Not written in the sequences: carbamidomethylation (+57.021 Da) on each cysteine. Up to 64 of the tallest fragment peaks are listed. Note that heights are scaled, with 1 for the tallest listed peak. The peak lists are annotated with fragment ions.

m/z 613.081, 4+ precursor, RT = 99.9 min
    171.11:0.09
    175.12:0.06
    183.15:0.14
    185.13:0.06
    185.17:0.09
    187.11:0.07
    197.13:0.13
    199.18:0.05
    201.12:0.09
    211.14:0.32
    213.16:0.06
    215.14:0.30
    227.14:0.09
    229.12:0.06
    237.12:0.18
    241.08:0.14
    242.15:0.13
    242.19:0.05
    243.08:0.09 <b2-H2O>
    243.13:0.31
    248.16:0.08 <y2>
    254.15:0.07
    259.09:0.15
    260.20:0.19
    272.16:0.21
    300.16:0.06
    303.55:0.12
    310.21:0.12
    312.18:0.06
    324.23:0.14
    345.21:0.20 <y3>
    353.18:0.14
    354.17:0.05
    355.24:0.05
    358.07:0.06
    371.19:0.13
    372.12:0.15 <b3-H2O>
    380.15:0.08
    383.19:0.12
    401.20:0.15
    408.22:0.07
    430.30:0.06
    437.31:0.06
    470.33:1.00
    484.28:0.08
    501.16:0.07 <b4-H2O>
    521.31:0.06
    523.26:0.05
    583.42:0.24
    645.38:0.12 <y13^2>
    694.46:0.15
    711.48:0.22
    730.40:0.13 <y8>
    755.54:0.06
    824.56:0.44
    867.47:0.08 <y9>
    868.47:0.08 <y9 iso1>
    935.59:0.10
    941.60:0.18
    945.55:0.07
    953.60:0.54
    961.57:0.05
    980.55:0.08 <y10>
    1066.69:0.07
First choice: EMEEIGLSTGLPLVLHGGTGIPTK
Assignment confidence: highly likely
Could also be: -
Molecular formula: C108H181N27O35S; Precursor neutral mass: 2448.295 Da; Order not fixed by the main ion series: E1-L11, P12-V14, G17-I21, T23-K24

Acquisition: The sample is from Staphylococcus aureus. The study asks how a phage-resistant clinical Staphylococcus aureus strain of sequence type 239 responds to infection with a Herelleviridae phage. Exponential cultures were either infected with phage vB_SauM-515A1 at MOI 10 or left uninfected for 30 min, in three biological replicates, and analysed by proteomics alongside transcriptomics. Experimental condition: strain: SA191REV (sequence type 239); material: cells; medium: LB. Protease for the digest: trypsin. Note that the instrument was Q Exactive HF.